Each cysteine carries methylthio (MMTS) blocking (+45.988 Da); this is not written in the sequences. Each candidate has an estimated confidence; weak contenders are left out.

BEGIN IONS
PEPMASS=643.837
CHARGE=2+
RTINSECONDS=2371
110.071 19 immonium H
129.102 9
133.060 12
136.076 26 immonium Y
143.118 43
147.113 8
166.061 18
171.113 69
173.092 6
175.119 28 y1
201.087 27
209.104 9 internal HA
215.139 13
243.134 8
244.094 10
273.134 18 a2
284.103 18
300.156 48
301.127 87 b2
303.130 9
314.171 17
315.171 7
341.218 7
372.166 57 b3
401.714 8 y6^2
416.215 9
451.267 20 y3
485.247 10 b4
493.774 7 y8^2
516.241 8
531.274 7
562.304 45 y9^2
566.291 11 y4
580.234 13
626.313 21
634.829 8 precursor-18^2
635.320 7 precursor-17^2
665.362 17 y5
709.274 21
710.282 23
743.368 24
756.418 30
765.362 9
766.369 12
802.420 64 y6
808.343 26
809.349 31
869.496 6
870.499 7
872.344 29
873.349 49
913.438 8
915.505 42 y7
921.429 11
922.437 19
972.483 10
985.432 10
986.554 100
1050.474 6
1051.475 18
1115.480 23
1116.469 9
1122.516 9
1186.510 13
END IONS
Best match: YHAIHVDIYR - 0.99
Modified residues: none | Elemental formula: C60H87N17O15 | Monoisotopic mass: 1285.6568 Da | Share of listed intensity explained: 35% | Bond coverage: 8 of 9 | Protein match: Methionine--tRNA ligase, cytoplasmic (Mars1, D3Z941) | Species: Rattus norvegicus | Order taken from the database: I8-Y9

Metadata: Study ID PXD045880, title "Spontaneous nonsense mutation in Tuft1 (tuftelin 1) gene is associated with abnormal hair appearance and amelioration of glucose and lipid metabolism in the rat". The sample material stems from Rattus norvegicus. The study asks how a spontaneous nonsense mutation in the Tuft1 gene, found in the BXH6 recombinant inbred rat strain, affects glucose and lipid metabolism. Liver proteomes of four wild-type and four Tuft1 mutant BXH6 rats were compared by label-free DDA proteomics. The sample: strain: BXH6 recombinant inbred; material: liver; genotype: Tuft1 nonsense mutant. Digestion protease: trypsin. Acquisition details: instrument Orbitrap Exploris 480, fragmentation HCD.